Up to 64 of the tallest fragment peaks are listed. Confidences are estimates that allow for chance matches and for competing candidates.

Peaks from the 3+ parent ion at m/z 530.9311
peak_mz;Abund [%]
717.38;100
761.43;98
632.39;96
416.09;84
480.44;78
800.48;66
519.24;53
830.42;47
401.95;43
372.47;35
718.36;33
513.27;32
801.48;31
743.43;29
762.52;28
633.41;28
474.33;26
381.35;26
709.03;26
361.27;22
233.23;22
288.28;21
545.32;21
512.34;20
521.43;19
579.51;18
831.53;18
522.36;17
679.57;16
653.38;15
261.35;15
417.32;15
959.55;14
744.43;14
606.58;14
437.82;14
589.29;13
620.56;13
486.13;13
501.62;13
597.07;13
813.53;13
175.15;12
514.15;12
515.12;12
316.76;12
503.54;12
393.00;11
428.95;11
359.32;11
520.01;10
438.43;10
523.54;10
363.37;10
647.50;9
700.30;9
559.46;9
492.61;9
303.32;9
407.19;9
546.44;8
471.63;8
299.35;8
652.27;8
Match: M(+15.99)NVIDQIESEQLR [0.99]
PTMs: oxidation on M1 | Theoretical neutral mass: 1589.7719 Da | Mass error: -0.3 ppm | Matched intensity: 56% | Bond coverage: 9 of 12 | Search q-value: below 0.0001
Peak assignments: 717.38 is b6 | 761.43 is y6 | 632.39 is y5 | 416.09 is b7(2+) | 480.44 is b8(2+) | 830.42 is b7 | 718.36 is b6 isotope | 762.52 is y6 isotope | 633.41 is y5 isotope | 474.33 is b4 | 381.35 is y6(2+) | 709.03 is b12(2+) | 361.27 is b3 | 288.28 is y2 | 545.32 is y4 | 579.51 is b10-18(2+) | 831.53 is b7 isotope | 959.55 is b8 | 437.82 is y7(2+) | 589.29 is b5 | 175.15 is y1 | 316.76 is y5(2+) | 359.32 is b6(2+) | 559.46 is y9(2+) | 546.44 is y4 isotope | 652.27 is b11(2+)

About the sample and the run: Organisms in this study: Bathymodiolus thermophilus and Bathymodiolus azoricus. Recorded for this sample: material: gill tissue. Protease: trypsin. Fragment tolerance: 0.5 m/z.